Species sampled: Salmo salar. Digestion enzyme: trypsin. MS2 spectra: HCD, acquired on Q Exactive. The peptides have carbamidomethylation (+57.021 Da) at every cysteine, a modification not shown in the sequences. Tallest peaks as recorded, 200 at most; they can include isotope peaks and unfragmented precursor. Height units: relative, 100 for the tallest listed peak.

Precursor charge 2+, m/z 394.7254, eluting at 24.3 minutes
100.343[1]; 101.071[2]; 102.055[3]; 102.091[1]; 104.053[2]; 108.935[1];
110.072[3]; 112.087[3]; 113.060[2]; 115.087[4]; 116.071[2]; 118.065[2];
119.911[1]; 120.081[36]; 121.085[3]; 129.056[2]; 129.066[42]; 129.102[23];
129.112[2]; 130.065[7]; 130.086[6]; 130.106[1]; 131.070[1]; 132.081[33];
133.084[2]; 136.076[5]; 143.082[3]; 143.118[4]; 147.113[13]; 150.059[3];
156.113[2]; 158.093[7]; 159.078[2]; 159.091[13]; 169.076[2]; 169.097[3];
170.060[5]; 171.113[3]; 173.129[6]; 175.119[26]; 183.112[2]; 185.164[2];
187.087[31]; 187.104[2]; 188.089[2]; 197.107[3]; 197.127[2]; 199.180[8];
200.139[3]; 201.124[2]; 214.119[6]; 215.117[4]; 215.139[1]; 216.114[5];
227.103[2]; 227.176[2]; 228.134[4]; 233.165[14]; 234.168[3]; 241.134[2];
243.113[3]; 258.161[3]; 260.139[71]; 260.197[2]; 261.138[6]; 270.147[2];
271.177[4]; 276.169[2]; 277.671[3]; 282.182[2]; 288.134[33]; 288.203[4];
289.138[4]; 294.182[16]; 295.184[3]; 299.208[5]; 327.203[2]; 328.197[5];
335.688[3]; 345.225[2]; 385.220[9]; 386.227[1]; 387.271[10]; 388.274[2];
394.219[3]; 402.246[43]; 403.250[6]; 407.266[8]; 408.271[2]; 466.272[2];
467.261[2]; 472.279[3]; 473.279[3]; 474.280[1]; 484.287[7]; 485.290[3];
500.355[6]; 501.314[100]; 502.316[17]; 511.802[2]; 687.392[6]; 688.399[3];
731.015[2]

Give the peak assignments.
112.087 (imm. R-NH3) | 129.112 (imm. R) | 143.118 (internal GL-CO) | 158.093 (y1-NH3) | 159.091 (imm. W) | 171.113 (internal GL) | 175.119 (y1) | 214.119 (internal VGG) | 228.134 (internal GGL) | 260.139 (a2) | 271.177 (y2-NH3) | 288.134 (b2) | 288.203 (y2) | 289.138 (b2 13C) | 327.203 (internal VGGL) | 328.197 (y3-NH3) | 335.688 (y6-NH3(2+)) | 345.225 (y3) | 385.220 (y4-NH3) | 386.227 (y4-NH3 13C) | 402.246 (y4) | 403.250 (y4 13C) | 484.287 (y5-NH3) | 485.290 (y5-NH3 13C) | 501.314 (y5) | 502.316 (y5 13C) | 687.392 (y6) | 688.399 (y6 13C)

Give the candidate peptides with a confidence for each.
TWVGGLR
Assignment confidence: 99%